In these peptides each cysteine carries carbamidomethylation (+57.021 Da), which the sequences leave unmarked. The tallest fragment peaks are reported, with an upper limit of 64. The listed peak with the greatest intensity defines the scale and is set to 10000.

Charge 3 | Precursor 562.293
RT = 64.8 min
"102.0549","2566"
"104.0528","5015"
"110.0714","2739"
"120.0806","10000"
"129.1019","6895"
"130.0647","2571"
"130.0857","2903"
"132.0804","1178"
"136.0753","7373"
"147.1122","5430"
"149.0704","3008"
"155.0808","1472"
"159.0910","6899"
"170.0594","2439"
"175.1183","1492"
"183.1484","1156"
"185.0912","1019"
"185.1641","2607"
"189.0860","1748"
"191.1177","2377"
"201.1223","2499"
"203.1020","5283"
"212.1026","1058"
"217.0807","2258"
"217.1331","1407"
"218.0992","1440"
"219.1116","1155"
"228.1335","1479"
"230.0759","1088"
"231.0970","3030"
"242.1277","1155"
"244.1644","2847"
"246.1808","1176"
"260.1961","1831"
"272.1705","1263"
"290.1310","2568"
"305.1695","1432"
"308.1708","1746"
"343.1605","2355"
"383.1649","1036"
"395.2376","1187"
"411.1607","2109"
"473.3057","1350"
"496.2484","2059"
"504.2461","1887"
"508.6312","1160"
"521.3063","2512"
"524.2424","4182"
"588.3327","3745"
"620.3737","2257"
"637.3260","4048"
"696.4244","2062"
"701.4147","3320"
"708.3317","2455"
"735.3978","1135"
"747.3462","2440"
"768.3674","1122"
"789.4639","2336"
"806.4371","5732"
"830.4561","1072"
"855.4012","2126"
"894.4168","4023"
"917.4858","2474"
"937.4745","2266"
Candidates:
1. SEGHLIMSEIDNLVK [99%]
Modifications: none
Formula: C72H121N19O25S
Monoisotopic mass: 1683.8502 Da
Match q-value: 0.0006
Neutral mass: 1683.857 Da
Order taken from the database: S1-E2, G3-H4, N12-L13
Explained peaks: 102.0549 (E immonium), 104.0528 (M immonium), 110.0714 (H immonium), 129.1019 (y1-18), 130.0857 (y1-17), 147.1122 (y1), 189.0860 (a2), 217.0807 (b2), 246.1808 (y2), 308.1708 (int(GHL)), 343.1605 (int(IDN)), 383.1649 (a4), 411.1607 (b4), 473.3057 (y4), 496.2484 (a5), 524.2424 (b5), 588.3327 (y5), 637.3260 (b6), 701.4147 (y6), 768.3674 (b7), 830.4561 (y7), 855.4012 (b8), 917.4858 (y8)

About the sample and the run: Taxonomy: Actinia fragacea. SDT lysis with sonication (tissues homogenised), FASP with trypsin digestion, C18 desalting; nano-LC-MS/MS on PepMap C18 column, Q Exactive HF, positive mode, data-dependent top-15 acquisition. Conditions of this sample: material: nematocysts; extract: SDT buffer protein extract, trypsin digest. Protease used: trypsin. The measurements were made on Q Exactive HF.